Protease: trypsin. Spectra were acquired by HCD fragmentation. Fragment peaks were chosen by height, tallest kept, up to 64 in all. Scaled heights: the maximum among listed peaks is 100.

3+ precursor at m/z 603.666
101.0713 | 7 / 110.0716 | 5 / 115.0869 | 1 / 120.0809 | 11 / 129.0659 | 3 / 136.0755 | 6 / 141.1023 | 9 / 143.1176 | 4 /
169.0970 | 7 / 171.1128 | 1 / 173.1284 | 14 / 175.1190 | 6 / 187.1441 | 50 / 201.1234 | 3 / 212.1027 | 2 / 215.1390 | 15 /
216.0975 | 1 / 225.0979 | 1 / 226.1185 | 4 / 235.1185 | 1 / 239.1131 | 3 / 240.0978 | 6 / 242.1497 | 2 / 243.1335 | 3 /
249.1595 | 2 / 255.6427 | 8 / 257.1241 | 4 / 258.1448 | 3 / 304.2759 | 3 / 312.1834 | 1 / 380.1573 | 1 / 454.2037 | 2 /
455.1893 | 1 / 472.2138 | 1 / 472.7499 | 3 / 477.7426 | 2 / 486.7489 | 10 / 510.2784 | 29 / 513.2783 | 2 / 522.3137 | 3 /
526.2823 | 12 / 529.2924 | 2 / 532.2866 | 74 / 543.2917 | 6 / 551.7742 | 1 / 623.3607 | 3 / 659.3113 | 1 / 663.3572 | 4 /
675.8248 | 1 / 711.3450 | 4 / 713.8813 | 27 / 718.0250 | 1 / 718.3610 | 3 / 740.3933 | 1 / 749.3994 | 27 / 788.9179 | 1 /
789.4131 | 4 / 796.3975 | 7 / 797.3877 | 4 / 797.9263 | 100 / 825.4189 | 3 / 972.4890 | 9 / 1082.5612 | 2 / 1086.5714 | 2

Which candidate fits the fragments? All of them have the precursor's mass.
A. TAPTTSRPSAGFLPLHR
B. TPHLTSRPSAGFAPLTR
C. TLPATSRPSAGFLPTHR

C, sequence TLPATSRPSAGFLPTHR. Matched b and y fragment ions: 4 for A, 1 for B and 9 for C.

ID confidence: near certain
Fragment matches:
- y1, 175.1190
- y4, 510.2784
- y4^2+, 255.6427
- y5, 623.3607
- y12^2+, 663.3572
- y13^2+, 713.8813
- y15^2+, 797.9263
- y15^3+, 532.2866
- b2, 215.1390
- b15^2+, 749.3994
- y15-H2O^2+, 788.9179
- y15-NH3^2+, 789.4131
- a2, 187.1441
- AG-CO internal, 101.0713
- AG internal, 129.0659
- PA-CO internal, 141.1023
- PA internal, 169.0970
- SAG internal, 216.0975
- TH internal, 239.1131
- PATSR internal, 513.2783
- immonium H, 110.0716
- immonium F, 120.0809